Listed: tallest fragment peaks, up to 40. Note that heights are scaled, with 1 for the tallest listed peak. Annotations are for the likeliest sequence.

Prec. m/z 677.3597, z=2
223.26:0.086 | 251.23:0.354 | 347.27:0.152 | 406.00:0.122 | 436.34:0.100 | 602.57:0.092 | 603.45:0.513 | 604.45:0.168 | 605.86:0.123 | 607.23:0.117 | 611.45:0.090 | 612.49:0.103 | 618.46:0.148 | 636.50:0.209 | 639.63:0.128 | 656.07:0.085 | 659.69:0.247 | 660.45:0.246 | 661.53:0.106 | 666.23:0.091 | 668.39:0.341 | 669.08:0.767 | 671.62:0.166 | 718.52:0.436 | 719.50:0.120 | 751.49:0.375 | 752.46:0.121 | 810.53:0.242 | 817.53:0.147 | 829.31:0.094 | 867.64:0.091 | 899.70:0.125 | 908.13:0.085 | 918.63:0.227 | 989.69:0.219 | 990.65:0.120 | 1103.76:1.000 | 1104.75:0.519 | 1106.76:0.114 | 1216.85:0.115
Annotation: y5 at 603.45 | y6 at 718.52 | y7 at 817.53 | y8 at 918.63 | y9 at 989.69 | y10 at 1103.76 | y11 at 1216.85 | b2 at 251.23 | b4 at 436.34 | b6 at 636.50 | b7 at 751.49 | b10 at 1106.76 | b3-H2O at 347.27 | b6-H2O at 618.46 | a2 at 223.26 | precursor-H2O^2 at 668.39 | y5 iso1 at 604.45 | y6 iso1 at 719.50 | b7 iso1 at 752.46 | y9 iso1 at 990.65 | y10 iso1 at 1104.75
Interpretation: HLNATVN(deam)NLQTK (highly likely, 95%)
Monoisotopic mass: 1352.7048 Da; Error: +0.0 ppm; Share of listed intensity explained: 64%; Backbone bonds with an ion: 8 of 11; Source protein: Protein RUFY3 (Rufy3, Q9D394); Organism: Mus musculus; Observed mass: 1352.705 Da

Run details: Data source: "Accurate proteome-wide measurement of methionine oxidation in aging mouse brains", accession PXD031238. Sample source (organism): Mus musculus. Recorded for this sample: strain: C57BL/6; material: brain cortex. The digestion used trypsin. These are CID spectra acquired on Orbitrap Fusion Lumos. Fragment masses are of low resolution, good to about 0.5 m/z.